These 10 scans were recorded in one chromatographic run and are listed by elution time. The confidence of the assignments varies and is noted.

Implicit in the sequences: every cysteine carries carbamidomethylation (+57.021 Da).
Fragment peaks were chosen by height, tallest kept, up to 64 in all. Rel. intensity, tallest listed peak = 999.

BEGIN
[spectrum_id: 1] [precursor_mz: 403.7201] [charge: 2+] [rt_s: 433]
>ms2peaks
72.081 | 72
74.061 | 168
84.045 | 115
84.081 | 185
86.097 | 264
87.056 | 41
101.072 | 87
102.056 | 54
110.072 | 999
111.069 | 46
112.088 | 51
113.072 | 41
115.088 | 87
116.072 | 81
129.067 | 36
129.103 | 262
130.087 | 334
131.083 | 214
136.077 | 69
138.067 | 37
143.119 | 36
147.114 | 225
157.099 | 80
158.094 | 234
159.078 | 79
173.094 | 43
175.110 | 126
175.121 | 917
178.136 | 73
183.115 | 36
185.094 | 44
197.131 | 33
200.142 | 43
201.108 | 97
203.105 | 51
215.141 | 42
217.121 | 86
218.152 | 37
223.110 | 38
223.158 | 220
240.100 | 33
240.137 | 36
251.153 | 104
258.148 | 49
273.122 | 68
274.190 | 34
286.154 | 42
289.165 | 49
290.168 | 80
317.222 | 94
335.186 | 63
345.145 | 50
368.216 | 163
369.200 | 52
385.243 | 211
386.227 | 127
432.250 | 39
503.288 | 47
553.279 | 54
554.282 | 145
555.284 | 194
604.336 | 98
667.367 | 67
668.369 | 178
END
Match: TTTVGEAK
Estimated confidence: 0.55
Peak annotations: 130.087 is y1-NH3, 129.103 is y1-H2O, 147.114 is y1, 84.081 is K-NH3 immonium, 74.061 is a1, 175.110 is a2, 84.045 is E-H2O immonium, 604.336 is y6, 72.081 is V immonium, 102.056 is E immonium, 203.105 is b2, 503.288 is y5, 185.094 is b2-H2O, 200.142 is y2-H2O, 218.152 is y2

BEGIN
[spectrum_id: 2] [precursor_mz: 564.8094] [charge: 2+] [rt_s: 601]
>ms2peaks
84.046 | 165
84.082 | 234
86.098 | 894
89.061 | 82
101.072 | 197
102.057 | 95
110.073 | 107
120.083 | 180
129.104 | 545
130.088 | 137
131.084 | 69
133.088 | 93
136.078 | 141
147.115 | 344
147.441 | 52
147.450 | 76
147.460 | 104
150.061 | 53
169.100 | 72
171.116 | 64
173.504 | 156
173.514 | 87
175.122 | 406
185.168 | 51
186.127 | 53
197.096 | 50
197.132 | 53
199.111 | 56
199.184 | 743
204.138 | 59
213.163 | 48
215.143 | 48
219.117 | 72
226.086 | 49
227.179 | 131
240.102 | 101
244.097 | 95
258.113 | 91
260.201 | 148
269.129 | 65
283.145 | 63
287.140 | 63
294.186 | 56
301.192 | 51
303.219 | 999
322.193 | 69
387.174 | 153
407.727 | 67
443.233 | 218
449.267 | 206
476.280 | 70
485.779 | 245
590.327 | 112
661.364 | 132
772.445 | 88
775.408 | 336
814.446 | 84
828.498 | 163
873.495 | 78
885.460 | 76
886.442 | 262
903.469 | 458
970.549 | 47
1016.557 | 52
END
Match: SAPTANAANALK
Estimated confidence: 0.85
Mass error: +9.5 ppm
Peak annotations: 86.098 is L/I immonium, 129.104 is y1-H2O, 147.115 is y1, 485.779 is y10++, 84.082 is K-NH3 immonium, 260.201 is y2, 130.088 is y1-NH3, 772.445 is y8, 873.495 is y9, 131.084 is a2, 294.186 is y6++, 970.549 is y10

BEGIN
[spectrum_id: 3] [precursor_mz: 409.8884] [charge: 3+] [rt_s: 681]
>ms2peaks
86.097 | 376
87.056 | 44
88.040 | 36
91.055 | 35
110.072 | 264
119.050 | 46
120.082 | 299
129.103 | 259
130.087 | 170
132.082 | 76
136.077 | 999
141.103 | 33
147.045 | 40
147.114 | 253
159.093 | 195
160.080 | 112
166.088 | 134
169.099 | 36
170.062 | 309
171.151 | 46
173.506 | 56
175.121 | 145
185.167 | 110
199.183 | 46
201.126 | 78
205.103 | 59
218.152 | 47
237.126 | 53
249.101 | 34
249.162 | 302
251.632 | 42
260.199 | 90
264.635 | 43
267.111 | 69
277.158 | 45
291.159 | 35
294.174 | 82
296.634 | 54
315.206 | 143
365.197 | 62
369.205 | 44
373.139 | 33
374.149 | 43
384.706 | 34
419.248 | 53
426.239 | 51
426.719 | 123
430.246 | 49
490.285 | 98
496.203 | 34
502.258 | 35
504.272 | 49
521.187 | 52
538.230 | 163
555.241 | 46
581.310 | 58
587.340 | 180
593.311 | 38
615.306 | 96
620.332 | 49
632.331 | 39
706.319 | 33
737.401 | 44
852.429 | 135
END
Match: YLVN(+0.98)GVHEPAK
Estimated confidence: 0.99
Mass error: +11.2 ppm
Peak annotations: 136.077 is Y immonium, 86.097 is L/I immonium, 249.162 is a2, 110.072 is H immonium, 129.103 is y1-H2O, 147.114 is y1, 130.087 is y1-NH3, 315.206 is y3, 852.429 is y8, 426.719 is y8++, 201.126 is y2-NH3, 267.111 is int HE, 581.310 is y5, 426.239 is y4-H2O, 218.152 is y2, 277.158 is b2, 369.205 is y7++, 737.401 is y7, 169.099 is int PA, 291.159 is y5++, 249.101 is int HE-H2O, 141.103 is int PA-CO

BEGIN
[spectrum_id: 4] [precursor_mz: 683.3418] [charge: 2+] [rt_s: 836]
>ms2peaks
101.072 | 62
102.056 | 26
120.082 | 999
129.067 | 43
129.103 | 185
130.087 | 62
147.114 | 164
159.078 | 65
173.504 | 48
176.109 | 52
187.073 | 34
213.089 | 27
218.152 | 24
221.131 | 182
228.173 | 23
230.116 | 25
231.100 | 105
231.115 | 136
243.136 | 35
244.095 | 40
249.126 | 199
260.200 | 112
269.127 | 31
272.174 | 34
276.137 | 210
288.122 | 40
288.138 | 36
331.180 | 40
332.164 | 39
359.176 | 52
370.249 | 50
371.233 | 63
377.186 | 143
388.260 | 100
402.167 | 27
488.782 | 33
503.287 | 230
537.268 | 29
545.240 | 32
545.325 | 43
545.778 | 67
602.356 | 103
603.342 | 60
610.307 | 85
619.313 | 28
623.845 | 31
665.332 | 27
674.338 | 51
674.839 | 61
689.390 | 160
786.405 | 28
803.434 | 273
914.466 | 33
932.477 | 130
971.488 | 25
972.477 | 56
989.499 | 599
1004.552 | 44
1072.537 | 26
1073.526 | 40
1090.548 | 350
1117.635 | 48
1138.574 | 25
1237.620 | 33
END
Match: GAFTGENSVDQIK
Estimated confidence: 0.99
Mass error: +8.7 ppm
Peak annotations: 120.082 is F immonium, 989.499 is y9, 1090.548 is y10, 803.434 is y7, 503.287 is y4, 276.137 is b3, 249.126 is int FT, 129.103 is y1-H2O, 221.131 is int FT-CO, 147.114 is y1, 689.390 is y6, 377.186 is b4, 231.115 is int FT-H2O, 932.477 is y8, 260.200 is y2, 602.356 is y5, 388.260 is y3, 610.307 is y11-H2O++, 545.778 is y10++, 159.078 is int TG, 371.233 is y3-NH3, 130.087 is y1-NH3, 101.072 is a2, 674.839 is parent-H2O++ isotope, 972.477 is y9-NH3, 359.176 is b4-H2O, 674.338 is parent-H2O++, 370.249 is y3-H2O, 129.067 is b2, 1073.526 is y10-NH3, 244.095 is int EN, 288.122 is int TGE, 187.073 is int GE, 914.466 is y8-H2O, 1237.620 is y11, 545.240 is b6-H2O, 537.268 is y10-NH3++, 619.313 is y11++, 786.405 is y7-NH3, 402.167 is int TGEN, 102.056 is E immonium, 1072.537 is y10-H2O, 971.488 is y9-H2O

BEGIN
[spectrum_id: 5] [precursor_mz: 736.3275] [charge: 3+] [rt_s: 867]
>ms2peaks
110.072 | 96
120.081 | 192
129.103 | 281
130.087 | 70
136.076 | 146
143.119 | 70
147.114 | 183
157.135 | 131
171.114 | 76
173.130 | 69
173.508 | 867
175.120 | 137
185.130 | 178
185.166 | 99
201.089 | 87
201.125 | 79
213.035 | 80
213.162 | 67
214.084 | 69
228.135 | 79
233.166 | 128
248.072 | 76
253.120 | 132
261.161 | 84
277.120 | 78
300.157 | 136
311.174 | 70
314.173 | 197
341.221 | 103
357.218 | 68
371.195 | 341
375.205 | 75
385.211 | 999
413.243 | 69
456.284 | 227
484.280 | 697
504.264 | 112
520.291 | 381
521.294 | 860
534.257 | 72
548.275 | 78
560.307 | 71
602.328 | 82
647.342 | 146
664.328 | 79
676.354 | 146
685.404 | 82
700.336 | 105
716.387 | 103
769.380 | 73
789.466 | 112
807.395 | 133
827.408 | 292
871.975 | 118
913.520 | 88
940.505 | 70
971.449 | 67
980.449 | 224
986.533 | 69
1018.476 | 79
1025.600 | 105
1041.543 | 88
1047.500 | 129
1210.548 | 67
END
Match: SCGDYSSGTNHTLPTYGYAR
Estimated confidence: 0.90
Mass error: +10.0 ppm
Peak annotations: 827.408 is y7, 980.449 is y18++, 136.076 is Y immonium, 175.120 is y1, 110.072 is H immonium, 1041.543 is y9, 248.072 is b2, 769.380 is y14++, 940.505 is y8, 971.449 is y18-H2O++

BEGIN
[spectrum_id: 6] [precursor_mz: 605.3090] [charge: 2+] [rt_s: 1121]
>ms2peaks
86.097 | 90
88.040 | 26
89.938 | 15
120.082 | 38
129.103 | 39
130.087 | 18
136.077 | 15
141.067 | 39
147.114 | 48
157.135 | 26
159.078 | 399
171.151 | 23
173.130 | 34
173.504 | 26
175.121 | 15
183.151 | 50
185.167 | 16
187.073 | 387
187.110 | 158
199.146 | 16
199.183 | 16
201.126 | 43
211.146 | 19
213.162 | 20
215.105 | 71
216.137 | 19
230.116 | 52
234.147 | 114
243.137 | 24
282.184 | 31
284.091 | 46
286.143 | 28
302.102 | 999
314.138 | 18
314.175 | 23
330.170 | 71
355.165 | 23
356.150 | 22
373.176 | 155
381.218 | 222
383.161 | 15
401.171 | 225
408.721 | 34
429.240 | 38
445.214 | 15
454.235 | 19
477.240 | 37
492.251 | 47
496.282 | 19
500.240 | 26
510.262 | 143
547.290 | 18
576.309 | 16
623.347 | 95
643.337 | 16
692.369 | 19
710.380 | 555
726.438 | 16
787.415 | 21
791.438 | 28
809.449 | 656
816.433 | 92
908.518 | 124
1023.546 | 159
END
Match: DADVVSIEFSK
Estimated confidence: 0.99
Mass error: +9.1 ppm
Peak annotations: 302.102 is b3, 809.449 is y7, 710.380 is y6, 159.078 is a2, 187.073 is b2, 401.171 is b4, 381.218 is y3, 1023.546 is y9, 187.110 is int VS, 373.176 is a4, 510.262 is y4, 908.518 is y8, 234.147 is y2, 623.347 is y5, 86.097 is L/I immonium, 330.170 is int SIE, 215.105 is int DV, 147.114 is y1, 492.251 is y4-H2O, 284.091 is b3-H2O, 201.126 is int SI, 129.103 is y1-H2O, 120.082 is F immonium, 429.240 is int VSIE, 477.240 is int SIEF, 173.130 is int SI-CO, 286.143 is int ADV, 791.438 is y7-H2O, 500.240 is b5, 88.040 is a1, 243.137 is int IE, 314.175 is int DVV, 171.151 is int VV-CO, 216.137 is y2-H2O, 692.369 is y6-H2O, 130.087 is y1-NH3, 199.146 is int VV, 383.161 is b4-H2O

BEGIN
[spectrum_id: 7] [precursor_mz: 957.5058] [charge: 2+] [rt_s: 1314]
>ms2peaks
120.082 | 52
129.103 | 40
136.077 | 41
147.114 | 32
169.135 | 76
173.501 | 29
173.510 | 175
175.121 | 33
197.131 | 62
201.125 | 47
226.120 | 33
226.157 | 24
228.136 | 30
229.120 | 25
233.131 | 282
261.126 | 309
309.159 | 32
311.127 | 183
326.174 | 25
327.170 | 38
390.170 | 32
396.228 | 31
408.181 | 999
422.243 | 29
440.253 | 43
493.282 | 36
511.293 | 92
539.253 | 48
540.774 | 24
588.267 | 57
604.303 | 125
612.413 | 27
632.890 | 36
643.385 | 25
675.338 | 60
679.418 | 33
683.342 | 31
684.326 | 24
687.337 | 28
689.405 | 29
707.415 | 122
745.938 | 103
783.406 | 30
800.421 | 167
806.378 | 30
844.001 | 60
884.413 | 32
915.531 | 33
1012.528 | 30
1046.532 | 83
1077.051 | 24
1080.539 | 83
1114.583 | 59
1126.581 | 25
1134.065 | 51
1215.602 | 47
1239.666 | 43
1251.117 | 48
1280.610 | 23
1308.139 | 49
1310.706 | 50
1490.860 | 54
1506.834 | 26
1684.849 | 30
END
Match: IVSTEGNVPQTLAPVPYE
Estimated confidence: 0.90
Mass error: +9.8 ppm
Peak annotations: 408.181 is y3, 311.127 is y2, 800.421 is b8, 604.303 is y5, 511.293 is int PQTLA, 675.338 is y6, 1114.583 is y10, 1310.706 is b13, 1239.666 is b12, 440.253 is int PQTL, 136.077 is Y immonium, 327.170 is int PQT, 309.159 is int PQT-H2O, 390.170 is y3-H2O, 683.342 is b7-H2O, 1506.834 is b15, 1126.581 is b11, 684.326 is b7-NH3

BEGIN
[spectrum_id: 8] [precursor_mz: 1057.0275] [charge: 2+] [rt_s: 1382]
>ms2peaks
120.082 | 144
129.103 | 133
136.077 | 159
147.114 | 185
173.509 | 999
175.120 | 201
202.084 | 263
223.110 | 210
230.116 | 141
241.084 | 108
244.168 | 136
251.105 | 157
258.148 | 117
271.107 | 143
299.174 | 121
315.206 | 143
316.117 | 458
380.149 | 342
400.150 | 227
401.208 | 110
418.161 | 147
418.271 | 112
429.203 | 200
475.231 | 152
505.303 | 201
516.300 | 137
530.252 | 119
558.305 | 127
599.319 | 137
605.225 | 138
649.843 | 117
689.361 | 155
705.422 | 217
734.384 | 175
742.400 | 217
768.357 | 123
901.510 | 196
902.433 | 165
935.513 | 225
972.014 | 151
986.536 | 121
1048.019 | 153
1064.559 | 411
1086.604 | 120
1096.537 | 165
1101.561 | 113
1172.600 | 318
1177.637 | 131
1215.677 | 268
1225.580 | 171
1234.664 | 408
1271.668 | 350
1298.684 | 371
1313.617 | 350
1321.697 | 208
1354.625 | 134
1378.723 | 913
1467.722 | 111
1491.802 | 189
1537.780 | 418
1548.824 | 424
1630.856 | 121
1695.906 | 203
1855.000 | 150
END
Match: NSSEFGLGSGIETESLSTGLK
Estimated confidence: 0.99
Mass error: +8.6 ppm
Peak annotations: 1378.723 is y14, 1548.824 is y16, 1064.559 is y10, 1234.664 is y12, 202.084 is b2, 400.150 is b4-H2O, 935.513 is y9, 705.422 is y7, 1321.697 is y13, 1695.906 is y17, 505.303 is y5, 1491.802 is y15, 147.114 is y1, 1048.019 is parent-H2O++, 418.161 is b4, 120.082 is F immonium, 271.107 is b3-H2O, 605.225 is b6-NH3, 129.103 is y1-H2O, 1177.637 is y11, 258.148 is int LGS, 418.271 is y4, 401.208 is int GIET

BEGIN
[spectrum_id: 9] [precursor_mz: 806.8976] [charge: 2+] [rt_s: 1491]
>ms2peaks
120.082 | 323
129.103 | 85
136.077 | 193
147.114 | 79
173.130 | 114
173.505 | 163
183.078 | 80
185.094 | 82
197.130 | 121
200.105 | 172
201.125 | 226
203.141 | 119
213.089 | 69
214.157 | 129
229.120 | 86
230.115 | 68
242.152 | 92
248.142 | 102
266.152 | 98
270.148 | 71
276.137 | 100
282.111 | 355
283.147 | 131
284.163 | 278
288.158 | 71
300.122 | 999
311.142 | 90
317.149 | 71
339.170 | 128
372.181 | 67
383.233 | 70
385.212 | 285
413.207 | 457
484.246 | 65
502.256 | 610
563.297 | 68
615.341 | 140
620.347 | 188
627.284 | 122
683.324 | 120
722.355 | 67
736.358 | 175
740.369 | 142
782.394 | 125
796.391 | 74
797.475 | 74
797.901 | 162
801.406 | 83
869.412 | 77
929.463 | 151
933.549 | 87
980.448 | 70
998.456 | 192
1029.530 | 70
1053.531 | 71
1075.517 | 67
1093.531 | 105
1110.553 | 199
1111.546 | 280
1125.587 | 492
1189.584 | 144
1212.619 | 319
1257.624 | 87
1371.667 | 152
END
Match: FYSTQIEELPSDIA
Estimated confidence: 0.99
Mass error: +8.6 ppm
Peak annotations: 300.122 is int PSD, 502.256 is y5, 413.207 is int LPSD, 282.111 is int PSD-H2O, 120.082 is F immonium, 1111.546 is b9, 136.077 is Y immonium, 998.456 is b8, 740.369 is b6, 615.341 is y6, 283.147 is a2, 627.284 is b5, 203.141 is y2, 1093.531 is b9-H2O, 311.142 is b2, 869.412 is b7, 317.149 is int STQ, 980.448 is b8-H2O, 372.181 is int IEE, 722.355 is b6-H2O, 484.246 is y5-H2O

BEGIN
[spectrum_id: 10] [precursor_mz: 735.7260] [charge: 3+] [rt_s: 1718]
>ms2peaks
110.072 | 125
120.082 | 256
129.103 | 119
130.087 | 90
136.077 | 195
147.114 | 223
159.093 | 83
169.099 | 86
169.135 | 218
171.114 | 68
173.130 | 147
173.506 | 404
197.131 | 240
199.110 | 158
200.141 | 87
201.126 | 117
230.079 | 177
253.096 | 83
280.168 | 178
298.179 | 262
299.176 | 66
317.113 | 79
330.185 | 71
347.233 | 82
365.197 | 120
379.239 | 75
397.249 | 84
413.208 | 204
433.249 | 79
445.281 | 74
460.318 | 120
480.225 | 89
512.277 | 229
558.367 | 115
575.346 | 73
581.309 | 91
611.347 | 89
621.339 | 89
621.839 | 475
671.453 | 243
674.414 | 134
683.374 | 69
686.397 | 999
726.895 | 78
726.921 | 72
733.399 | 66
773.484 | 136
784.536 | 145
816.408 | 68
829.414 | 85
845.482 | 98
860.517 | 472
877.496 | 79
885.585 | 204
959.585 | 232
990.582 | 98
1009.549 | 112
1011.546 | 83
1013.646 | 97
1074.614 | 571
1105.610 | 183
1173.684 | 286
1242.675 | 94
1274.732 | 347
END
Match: DNSPVTTGDYAAQTIIINAIK
Estimated confidence: 0.90
Mass error: +10.7 ppm
Peak annotations: 671.453 is y6, 147.114 is y1, 885.585 is y8, 136.077 is Y immonium, 230.079 is b2, 784.536 is y7, 129.103 is y1-H2O, 558.367 is y5, 1013.646 is y9, 130.087 is y1-NH3, 317.113 is b3, 445.281 is y4

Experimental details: Derived from Saccharomyces cerevisiae. The sample was digested using trypsin. Fragmented using HCD.